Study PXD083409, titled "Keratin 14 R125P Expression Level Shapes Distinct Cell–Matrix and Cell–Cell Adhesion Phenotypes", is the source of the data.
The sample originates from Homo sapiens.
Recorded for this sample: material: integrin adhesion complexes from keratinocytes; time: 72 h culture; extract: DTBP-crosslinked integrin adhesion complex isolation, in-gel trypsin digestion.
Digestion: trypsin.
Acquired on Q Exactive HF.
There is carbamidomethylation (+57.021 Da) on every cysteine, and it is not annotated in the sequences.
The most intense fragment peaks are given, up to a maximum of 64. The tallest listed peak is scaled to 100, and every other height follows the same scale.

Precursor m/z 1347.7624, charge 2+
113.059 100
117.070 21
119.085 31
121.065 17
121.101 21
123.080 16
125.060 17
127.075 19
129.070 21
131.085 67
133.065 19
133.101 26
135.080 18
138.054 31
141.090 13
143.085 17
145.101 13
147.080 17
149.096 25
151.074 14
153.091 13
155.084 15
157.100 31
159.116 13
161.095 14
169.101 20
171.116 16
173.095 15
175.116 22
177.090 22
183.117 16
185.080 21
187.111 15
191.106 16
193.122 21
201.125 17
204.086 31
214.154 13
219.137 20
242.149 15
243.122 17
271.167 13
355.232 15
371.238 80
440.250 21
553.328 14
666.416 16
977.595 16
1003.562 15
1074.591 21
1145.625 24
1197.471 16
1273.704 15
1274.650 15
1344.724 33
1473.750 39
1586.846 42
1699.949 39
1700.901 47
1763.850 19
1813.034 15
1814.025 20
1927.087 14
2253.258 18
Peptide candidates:
1) QLLSPGTALILLEAQAASGFLLDPVR via the M+1 peak (confidence 40%)
2) anything else (confidence 60%)
Peak identities: 371.238 is y_3, 1586.846 is y_15, 1699.949 is y_16, 1473.750 is y_14, 1344.724 is y_13, 1145.625 is y_11, 175.116 is y_1, 440.250 is internal PGTAL, 1074.591 is y_10, 1814.025 is y_17 isotope, 1003.562 is y_9, 355.232 is b_3, 242.149 is b_2, 1813.034 is y_17, 214.154 is a_2